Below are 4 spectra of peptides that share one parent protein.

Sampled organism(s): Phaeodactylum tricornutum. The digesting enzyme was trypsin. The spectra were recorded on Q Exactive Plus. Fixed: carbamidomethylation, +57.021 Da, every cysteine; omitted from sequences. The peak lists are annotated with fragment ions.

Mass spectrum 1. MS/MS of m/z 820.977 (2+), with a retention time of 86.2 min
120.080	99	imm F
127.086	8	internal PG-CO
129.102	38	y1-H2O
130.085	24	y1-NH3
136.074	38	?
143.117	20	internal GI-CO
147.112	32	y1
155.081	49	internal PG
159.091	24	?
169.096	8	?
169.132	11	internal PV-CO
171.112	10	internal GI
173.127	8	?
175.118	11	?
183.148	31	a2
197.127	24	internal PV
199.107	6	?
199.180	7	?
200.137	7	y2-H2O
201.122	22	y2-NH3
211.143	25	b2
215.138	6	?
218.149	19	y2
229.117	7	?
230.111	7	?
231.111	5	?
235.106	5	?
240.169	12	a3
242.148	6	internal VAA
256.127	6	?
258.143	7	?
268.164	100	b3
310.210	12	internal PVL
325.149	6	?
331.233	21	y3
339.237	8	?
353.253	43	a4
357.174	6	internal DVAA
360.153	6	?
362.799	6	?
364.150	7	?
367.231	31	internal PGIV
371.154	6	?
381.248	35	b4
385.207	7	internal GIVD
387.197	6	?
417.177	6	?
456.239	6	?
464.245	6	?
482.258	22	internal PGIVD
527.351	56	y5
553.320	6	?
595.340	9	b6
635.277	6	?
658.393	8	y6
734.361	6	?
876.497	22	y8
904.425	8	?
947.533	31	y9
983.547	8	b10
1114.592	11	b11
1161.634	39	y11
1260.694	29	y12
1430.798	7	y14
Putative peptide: LPGIVDVAAFMPVLAK
Certainty: very high, 99%
Other contenders: none close

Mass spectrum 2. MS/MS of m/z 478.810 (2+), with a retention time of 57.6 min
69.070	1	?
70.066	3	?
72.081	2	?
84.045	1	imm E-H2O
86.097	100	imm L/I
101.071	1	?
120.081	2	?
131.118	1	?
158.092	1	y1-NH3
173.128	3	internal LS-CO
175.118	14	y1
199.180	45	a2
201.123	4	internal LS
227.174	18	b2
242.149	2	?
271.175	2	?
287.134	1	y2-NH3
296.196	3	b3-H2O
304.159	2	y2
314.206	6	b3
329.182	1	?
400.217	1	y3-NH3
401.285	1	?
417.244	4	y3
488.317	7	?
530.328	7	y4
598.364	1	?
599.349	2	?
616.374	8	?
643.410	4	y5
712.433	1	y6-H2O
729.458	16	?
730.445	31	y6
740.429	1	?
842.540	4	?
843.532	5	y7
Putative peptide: LLSLLLER
Certainty: very high, 99%
Other contenders: none close

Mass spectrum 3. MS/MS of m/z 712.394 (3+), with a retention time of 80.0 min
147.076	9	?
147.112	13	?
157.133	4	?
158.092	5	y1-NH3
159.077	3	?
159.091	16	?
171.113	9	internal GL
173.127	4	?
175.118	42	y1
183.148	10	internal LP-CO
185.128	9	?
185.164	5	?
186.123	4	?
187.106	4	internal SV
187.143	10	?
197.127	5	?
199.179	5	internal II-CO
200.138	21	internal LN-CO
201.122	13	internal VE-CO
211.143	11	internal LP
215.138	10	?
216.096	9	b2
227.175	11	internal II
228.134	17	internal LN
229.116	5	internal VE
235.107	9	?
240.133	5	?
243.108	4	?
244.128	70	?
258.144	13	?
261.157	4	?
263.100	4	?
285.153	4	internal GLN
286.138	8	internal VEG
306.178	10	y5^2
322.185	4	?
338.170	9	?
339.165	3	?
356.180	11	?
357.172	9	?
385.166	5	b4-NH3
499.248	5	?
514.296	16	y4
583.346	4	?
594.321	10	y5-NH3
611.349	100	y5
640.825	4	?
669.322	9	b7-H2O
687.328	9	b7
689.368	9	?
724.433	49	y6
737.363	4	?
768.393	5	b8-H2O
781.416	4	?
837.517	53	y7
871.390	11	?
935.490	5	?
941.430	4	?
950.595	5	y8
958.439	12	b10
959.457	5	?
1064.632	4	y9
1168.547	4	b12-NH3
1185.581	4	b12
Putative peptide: QSSVEGVVDGLNIILPPLER
Certainty: very high, 99%
Other contenders: none close

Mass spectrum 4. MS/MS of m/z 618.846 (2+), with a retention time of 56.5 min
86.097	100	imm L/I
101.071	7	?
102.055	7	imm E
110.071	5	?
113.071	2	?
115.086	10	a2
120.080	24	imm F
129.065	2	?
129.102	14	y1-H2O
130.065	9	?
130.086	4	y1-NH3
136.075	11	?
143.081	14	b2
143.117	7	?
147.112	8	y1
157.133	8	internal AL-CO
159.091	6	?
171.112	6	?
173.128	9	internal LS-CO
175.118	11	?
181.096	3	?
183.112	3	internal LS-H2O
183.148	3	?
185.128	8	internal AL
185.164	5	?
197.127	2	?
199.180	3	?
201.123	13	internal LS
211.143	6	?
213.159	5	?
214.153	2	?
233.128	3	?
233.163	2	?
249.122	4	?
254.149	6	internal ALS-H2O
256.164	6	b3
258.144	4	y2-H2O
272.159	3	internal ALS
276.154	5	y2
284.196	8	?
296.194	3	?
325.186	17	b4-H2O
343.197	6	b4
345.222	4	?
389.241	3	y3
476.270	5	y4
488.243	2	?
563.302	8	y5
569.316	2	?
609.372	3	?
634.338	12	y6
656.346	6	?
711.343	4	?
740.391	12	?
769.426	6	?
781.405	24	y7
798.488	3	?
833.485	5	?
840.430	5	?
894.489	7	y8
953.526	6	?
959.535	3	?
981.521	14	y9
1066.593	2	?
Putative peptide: AALSIFASSLEK
Certainty: very high, 99%
Other contenders: none close

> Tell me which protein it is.
TATA-binding protein interacting (TIP20) domain-containing protein (PTTT1_LOCUS8438, A0A8J9X1Z0).

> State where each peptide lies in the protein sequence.
LLSLLLER (801-808), QSSVEGVVDGLNIILPPLER (1124-1143), AALSIFASSLEK (1306-1317), LPGIVDVAAFMPVLAK (1318-1333).

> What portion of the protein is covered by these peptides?
56 of the 1443 residues, or 4%.